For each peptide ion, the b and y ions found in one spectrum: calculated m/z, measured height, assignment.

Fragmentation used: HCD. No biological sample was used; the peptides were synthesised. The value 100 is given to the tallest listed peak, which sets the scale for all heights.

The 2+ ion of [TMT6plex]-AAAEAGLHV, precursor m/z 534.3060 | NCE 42
* (255.145 69) = y2
* (301.207 19) = b1
* (368.229 2) = y3
* (372.244 25) = b2
* (425.251 1) = y4
* (443.282 27) = b3
* (475.766 1) = b8^2
* (496.288 1) = y5
* (572.324 48) = b4
* (643.361 33) = b5
* (700.383 100) = b6
* (813.467 15) = b7

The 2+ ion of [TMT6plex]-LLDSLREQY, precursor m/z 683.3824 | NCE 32
* (182.081 6) = y1
* (310.140 4) = y2
* (343.254 34) = b1
* (456.338 13) = b2
* (464.295 20) = b6^2
* (528.816 14) = b7^2
* (571.365 86) = b3
* (592.845 24) = b8^2
* (595.283 5) = y4
* (658.397 28) = b4
* (708.367 6) = y5
* (771.481 20) = b5
* (795.400 100) = y6
* (910.427 13) = y7
* (1023.511 39) = y8

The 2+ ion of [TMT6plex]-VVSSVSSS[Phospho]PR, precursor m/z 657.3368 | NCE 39
* (175.119 100) = y1
* (272.172 66) = y2
* (329.239 31) = b1
* (428.307 15) = b2
* (515.339 9) = b3
* (602.371 19) = b4
* (701.440 11) = b5

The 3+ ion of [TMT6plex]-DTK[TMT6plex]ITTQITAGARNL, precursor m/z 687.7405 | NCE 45
* (132.102 6) = y1
* (246.145 8) = y2
* (345.197 100) = b1
* (402.255 46) = b3^2
* (446.245 20) = b2
* (458.797 23) = b4^2
* (509.321 29) = b5^2
* (530.305 12) = y5
* (559.845 26) = b6^2
* (601.342 17) = y6
* (623.874 56) = b7^2
* (680.416 10) = b8^2
* (702.389 28) = y7
* (730.940 6) = b9^2
* (803.503 5) = b3
* (815.473 13) = y8
* (859.012 5) = y14^2
* (943.532 11) = y9
* (1044.580 5) = y10
* (1145.627 12) = y11
* (1258.711 4) = y12

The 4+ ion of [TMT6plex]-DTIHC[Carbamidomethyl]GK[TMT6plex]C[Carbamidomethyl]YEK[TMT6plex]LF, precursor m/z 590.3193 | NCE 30
* (166.086 6) = y1
* (279.170 4) = y2
* (345.197 16) = b1
* (348.698 51) = b4^2
* (424.237 22) = b7^3
* (428.713 22) = b5^2
* (446.245 30) = b2
* (457.224 7) = b6^2
* (477.581 21) = b8^3
* (531.935 15) = b9^3
* (544.786 2) = y6^2
* (554.963 12) = y9^3
* (559.329 100) = b3
* (574.950 38) = b10^3
* (600.649 42) = y10^3
* (635.853 5) = b7^2
* (636.428 18) = y3
* (638.344 2) = y11^3
* (672.027 4) = y12^3
* (694.036 8) = b11^3
* (696.388 19) = b4
* (723.415 7) = y7^2
* (731.730 3) = b12^3
* (751.926 54) = y8^2
* (765.471 13) = y4
* (831.941 80) = y9^2
* (900.471 6) = y10^2
* (928.534 5) = y5
* (1088.565 5) = y6

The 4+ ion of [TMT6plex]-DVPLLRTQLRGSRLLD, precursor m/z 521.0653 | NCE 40
* (134.045 7) = y1
* (247.129 5) = y2
* (345.197 44) = b1
* (408.738 2) = y7^2
* (444.266 100) = b2
* (462.297 3) = b6^2
* (465.280 5) = y8^2
* (474.631 3) = b10^3
* (476.620 2) = y12^3
* (512.821 3) = b7^2
* (514.314 2) = y13^3
* (522.649 5) = b12^3
* (541.318 14) = b3
* (546.665 7) = y14^3
* (574.683 3) = b13^3
* (576.851 10) = b8^2
* (579.688 34) = y15^3
* (579.833 12) = y10^2
* (603.346 3) = y5
* (612.377 2) = b14^3
* (654.402 17) = b4
* (660.367 15) = y6
* (783.470 3) = b12^2

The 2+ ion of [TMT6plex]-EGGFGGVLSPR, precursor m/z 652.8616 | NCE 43
* (175.119 39) = y1
* (272.172 46) = y2
* (359.213 50) = b1
* (416.234 11) = b2
* (472.288 8) = y4
* (473.256 24) = b3
* (571.356 3) = y5
* (620.324 14) = b4
* (628.378 4) = y6
* (677.346 18) = b5
* (685.399 9) = y7
* (734.367 100) = b6
* (832.468 6) = y8
* (833.435 52) = b7
* (889.489 4) = y9
* (946.510 36) = y10
* (1033.552 4) = b9

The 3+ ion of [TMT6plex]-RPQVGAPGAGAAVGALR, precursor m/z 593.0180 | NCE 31
* (175.119 47) = y1
* (193.639 2) = b1^2
* (258.169 2) = y5^2
* (288.203 3) = y2
* (306.195 4) = b3^2
* (329.206 2) = y7^2
* (355.729 7) = b4^2
* (384.240 17) = b5^2
* (386.271 7) = b1
* (416.262 27) = y4
* (419.758 61) = b6^2
* (468.285 18) = b7^2
* (470.272 100) = y11^2
* (483.324 4) = b2
* (496.796 21) = b8^2
* (505.791 3) = y12^2
* (515.330 24) = y5
* (532.314 36) = b9^2
* (534.301 3) = y13^2
* (560.825 44) = b10^2
* (586.367 32) = y6
* (596.343 51) = b11^2
* (631.862 62) = b12^2
* (657.404 13) = y7
* (681.396 31) = b13^2
* (696.391 6) = y16^2
* (709.907 27) = b14^2
* (714.426 48) = y8
* (745.425 48) = b15^2
* (767.473 7) = b5
* (785.463 19) = y9
* (801.968 21) = b16^2
* (838.510 60) = b6
* (842.484 42) = y10
* (939.537 76) = y11
* (1010.574 6) = y12
* (1063.621 4) = b9
* (1067.596 10) = y13
* (1120.642 3) = b10

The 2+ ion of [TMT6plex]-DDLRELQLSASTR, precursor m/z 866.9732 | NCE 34
* (175.119 10) = y1
* (276.167 1) = y2
* (345.197 6) = b1
* (363.199 1) = y3
* (434.236 2) = y4
* (460.224 11) = b2
* (521.268 2) = y5
* (550.301 2) = b7^2
* (573.308 1) = b3
* (580.823 2) = y10^2
* (606.843 1) = b8^2
* (634.352 2) = y6
* (637.365 65) = y11^2
* (685.878 2) = b10^2
* (694.878 34) = y12^2
* (729.409 3) = b4
* (762.410 3) = y7
* (779.917 3) = b12^2
* (858.452 100) = b5
* (875.495 4) = y8
* (1004.537 3) = y9
* (1273.722 2) = y11
* (1388.749 1) = y12
* (1558.827 2) = b12